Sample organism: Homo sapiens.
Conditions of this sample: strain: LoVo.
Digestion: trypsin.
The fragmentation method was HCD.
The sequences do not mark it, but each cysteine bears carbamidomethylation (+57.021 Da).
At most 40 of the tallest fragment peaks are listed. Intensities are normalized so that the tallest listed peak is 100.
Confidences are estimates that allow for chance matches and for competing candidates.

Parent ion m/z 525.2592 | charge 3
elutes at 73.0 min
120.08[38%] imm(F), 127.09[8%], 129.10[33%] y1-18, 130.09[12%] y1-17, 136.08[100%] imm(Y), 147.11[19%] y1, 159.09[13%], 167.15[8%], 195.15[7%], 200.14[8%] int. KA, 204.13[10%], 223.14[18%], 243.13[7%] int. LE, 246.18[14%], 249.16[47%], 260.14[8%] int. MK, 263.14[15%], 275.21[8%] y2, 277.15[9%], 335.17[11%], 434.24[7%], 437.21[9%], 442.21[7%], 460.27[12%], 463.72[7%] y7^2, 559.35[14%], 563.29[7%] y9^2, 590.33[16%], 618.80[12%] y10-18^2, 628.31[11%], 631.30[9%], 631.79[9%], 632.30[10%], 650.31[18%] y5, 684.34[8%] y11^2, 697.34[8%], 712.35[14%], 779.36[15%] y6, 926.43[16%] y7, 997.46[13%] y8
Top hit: [Carbamyl]-YLEKAFEDEMKK [high, 99%]
Modifications: carbamylation on the N-terminus
Formula: C70H108N16O23S
Mass error: +4.0 ppm
Backbone bonds with an ion: 8 of 11
Protein match: eIF5-mimic protein 1 (BZW2, Q9Y6E2)
Position in protein: 124-135
Order taken from the database: L2-E3, D8-M10